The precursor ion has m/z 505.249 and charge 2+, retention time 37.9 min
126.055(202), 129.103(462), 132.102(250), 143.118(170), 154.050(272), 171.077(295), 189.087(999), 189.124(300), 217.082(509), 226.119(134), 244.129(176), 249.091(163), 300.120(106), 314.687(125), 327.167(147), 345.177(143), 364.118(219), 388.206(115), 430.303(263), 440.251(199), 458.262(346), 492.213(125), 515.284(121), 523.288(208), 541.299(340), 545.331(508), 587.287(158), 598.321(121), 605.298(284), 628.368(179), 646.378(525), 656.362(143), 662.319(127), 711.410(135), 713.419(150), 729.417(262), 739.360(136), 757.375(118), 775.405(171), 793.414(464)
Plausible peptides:
- SEM(ox)TDKLGL 99%
Elemental formula: C41H72N10O17S | Calculated mass: 1008.4798 Da | Source protein: ADP-ribosylation factor 4 (ARF4, P18085) | Protein's organism: Homo sapiens
Ion assignments:
mz,ion
132.102,y1
189.087,a2
189.124,y2
217.082,b2
244.129,int. DK
249.091,int. M(ox)T
300.120,b3-CH4SO
314.687,y6-H2O^2+
327.167,int. TDK-H2O
345.177,int. TDK
364.118,b3
388.206,y7-H2O^2+
430.303,y4
458.262,int. TDKL
492.213,int. M(ox)TDK
545.331,y5
628.368,y6-H2O
646.378,y6
729.417,y7-CH4SO
757.375,b7-CH4SO
775.405,y7-H2O
793.414,y7

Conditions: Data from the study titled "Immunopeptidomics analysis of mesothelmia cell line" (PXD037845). Sample from Homo sapiens. Sample preparation did not include digestion with a protease. Mass spectrometer used: Orbitrap Fusion.